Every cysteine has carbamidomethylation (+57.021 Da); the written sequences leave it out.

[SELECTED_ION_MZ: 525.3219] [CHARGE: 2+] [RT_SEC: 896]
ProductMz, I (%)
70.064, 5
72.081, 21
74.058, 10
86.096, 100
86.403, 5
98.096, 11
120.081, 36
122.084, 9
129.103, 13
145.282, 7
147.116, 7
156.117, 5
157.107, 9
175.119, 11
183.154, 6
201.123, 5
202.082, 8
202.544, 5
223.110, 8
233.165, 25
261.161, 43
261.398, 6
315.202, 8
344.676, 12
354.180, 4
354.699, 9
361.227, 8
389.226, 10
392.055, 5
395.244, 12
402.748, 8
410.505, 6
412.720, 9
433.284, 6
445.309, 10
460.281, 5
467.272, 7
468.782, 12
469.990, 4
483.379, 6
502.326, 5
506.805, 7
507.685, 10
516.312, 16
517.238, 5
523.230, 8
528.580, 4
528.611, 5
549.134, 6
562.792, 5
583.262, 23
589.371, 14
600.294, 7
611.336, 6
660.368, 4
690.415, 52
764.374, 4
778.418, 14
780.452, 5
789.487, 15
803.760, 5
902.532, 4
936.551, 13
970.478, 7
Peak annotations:
- y4+, 445.309
- y5+ +G, 502.326
- y6+ +S, 589.371
- y7+ +T, 690.415
- y8+ +V, 789.487
- y8++, 395.244
- y9+ +F, 936.551
- y9++, 468.782
- b2+ +LF, 261.161
- y1-H2O+, 129.103
- a2+, 233.165
- prec-H2O++, 516.312
- internal-VT, 201.123
- internal-SGG, 202.082
- immonium V, 72.081
- immonium L/I, 86.096
- immonium F, 120.081
Possible identities: {"LFVTSGGLKK": 0.99}
Modified residues: none; Chemical formula: C49H84N12O13; Error: +1.1 ppm; Share of listed intensity explained: 54%; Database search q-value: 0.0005; Protein: Sperm-associated antigen 6 (SPAG6, F6SVJ0); Location: 449-458; Observed mass: 1048.629 Da; Stretches of unproven order: G7-K10

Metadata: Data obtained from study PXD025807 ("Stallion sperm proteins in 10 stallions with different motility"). The specimen is from Equus caballus. The sample: material: spermatozoa; method: reversed-phase UHPLC, positive ESI, Q-TOF, auto MS/MS, label-free. The proteins underwent trypsin digestion. These are CID spectra.